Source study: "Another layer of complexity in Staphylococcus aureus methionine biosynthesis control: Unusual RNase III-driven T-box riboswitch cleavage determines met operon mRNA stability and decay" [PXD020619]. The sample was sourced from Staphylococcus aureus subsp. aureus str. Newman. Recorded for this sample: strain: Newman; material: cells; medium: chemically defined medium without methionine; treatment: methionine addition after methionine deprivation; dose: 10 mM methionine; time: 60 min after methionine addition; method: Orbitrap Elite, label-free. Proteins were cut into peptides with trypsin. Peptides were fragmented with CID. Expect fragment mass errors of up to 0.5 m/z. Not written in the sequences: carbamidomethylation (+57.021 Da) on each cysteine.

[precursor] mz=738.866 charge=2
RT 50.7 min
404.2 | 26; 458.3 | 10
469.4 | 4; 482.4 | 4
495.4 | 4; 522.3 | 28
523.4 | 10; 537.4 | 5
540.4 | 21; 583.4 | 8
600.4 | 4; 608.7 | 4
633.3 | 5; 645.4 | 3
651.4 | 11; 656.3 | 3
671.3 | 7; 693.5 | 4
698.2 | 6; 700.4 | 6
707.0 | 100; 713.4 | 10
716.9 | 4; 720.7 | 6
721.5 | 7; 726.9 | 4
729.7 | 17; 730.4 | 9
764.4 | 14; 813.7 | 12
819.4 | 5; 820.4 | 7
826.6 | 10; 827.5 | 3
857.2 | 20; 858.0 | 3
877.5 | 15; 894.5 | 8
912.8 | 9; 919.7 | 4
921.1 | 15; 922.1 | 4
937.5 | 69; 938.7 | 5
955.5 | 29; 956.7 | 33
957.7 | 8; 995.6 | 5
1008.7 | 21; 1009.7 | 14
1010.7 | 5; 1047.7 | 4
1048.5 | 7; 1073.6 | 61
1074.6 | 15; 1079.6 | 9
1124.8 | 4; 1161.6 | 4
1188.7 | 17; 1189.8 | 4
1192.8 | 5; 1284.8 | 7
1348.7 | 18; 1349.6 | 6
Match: KCDPVILEPM[Oxidation]MK, 55% / KCDPVILEPMM[Oxidation]K, 45%
These differ only in where the modification sits.
From protein: Elongation factor G (fusA, A6QEJ9)
Residues: 595-606
Observed mass: 1475.717 Da
Interpreted peaks, taking the likeliest candidate: 404.2 b3, 522.3 y4, 523.4 y4 isotope, 537.4 y9++, 583.4 b5-NH3, 600.4 b5, 633.3 y5-H2O, 651.4 y5, 713.4 b6, 729.7 prec-H2O++, 764.4 y6, 826.6 b7, 827.5 b7 isotope, 877.5 y7, 937.5 b8-H2O, 955.5 b8, 1073.6 y9, 1074.6 y9 isotope, 1188.7 y10, 1189.8 y10 isotope, 1348.7 y11, 1349.6 y11 isotope